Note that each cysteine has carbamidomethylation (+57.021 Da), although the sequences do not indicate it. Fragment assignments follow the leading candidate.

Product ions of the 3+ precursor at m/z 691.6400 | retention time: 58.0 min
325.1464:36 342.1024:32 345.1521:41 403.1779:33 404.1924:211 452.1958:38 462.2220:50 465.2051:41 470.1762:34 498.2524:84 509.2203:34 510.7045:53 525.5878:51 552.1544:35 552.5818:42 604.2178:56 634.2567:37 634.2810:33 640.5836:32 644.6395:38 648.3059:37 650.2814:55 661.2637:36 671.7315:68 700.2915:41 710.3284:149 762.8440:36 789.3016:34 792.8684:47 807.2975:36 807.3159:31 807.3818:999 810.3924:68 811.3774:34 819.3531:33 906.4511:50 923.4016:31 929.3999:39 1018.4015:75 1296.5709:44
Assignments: 345.1521 b3-H2O, 404.1924 y6^2+, 498.2524 y3, 661.2637 b5-NH3, 710.3284 y5, 762.8440 y13^2+, 807.3818 y6, 906.4511 y7, 929.3999 y15^2+, 1018.4015 b9-H2O, 1296.5709 y11
Peptide matches:
1. NTFWEVDGSMVPPDWHR (90%)
Chemical formula: C94H129N25O27S | Precursor error: -11.0 ppm | Share of listed intensity explained: 60% | Bond coverage: 7 of 16 | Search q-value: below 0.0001 | Order taken from the database: N1-T2, F3-W4, E5-V6, D7-M10, P13-D14, W15-R17

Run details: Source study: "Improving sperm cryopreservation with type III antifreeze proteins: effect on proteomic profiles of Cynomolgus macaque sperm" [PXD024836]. Sample details: organism: Macaca fascicularis; material: sperm. Digestion: trypsin. Tandem mass spectra were obtained on timsTOF Pro.